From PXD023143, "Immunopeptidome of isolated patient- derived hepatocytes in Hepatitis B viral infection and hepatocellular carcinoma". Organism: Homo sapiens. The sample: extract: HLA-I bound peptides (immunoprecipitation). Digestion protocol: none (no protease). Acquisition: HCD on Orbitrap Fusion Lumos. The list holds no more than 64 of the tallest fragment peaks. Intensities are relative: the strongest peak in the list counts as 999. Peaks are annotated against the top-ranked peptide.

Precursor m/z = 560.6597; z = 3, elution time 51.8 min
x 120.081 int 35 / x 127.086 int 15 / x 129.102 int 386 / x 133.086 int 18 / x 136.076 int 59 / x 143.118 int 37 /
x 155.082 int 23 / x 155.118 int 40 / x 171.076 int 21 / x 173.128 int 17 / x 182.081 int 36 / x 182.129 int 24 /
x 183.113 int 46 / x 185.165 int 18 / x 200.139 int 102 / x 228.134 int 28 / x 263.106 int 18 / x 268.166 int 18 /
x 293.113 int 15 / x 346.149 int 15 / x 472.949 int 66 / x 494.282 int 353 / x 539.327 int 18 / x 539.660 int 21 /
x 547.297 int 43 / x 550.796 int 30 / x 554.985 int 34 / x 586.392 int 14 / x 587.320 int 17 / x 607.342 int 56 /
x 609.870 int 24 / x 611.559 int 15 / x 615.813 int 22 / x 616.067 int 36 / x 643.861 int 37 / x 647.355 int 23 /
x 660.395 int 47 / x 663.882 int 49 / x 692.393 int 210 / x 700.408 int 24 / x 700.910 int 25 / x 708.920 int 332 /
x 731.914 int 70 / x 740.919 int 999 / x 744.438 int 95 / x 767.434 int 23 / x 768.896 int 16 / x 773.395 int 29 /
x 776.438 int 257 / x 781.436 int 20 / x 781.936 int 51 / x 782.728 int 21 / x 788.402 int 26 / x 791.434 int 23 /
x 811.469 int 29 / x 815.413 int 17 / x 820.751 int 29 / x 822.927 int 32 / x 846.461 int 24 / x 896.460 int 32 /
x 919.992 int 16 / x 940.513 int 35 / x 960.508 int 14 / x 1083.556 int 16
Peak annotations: {"263.106": "y2", "550.796": "y9^2+", "607.342": "y10^2+", "663.882": "y11^2+", "692.393": "y12^2+", "740.919": "y13^2+", "494.282": "y13^3+", "776.438": "y14^2+", "200.139": "b2", "1083.556": "y9-17", "660.395": "y12-64^2+", "708.920": "y13-64^2+", "731.914": "y13-18^2+", "744.438": "y14-64^2+", "767.434": "y14-18^2+", "182.129": "b2-18", "183.113": "b2-17", "539.327": "parent-64^3+", "554.985": "parent-17^3+", "127.086": "int PG-28", "155.082": "int PG", "268.166": "int PGI", "539.660": "parent-64^3+ isotope"}
Possible peptides:
1) KAPGIIPRISVREPM(+15.99) | 99%
Modified residues: oxidation on M15
Theoretical neutral mass: 1678.9552 Da
Backbone bonds with an ion: 7 of 14
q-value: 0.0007
Organism: Homo sapiens
Precursor neutral mass: 1678.957 Da